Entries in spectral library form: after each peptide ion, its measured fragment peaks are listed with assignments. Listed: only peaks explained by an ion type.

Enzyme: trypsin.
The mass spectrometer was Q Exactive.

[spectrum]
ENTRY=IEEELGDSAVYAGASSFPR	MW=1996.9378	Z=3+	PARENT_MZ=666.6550
       m/z        int Annotation
  1054.532          7        y10
  1043.488         12        b10
   955.461         50         y9
   944.415         16         b9
   926.407         10     b9-H2O
   855.370          6     b8-H2O
   792.398         53         y8
   721.361         99         y7
   664.341         15         y6
   593.303         28         y5
   506.271         14         y4
   501.218          8         b4
   419.239          7         y3
   292.128          6 internal-YAG
   272.172         11         y2
   255.144         13     y2-NH3
   243.133         15         b2
   235.107          9 internal-YA
   215.139         19         a2
   207.113         15 internal-YA-CO
   175.119         24         y1
   171.113          9 internal-LG
   143.118         16 internal-LG-CO
   136.075        100 Y immonium
Match confidence: confident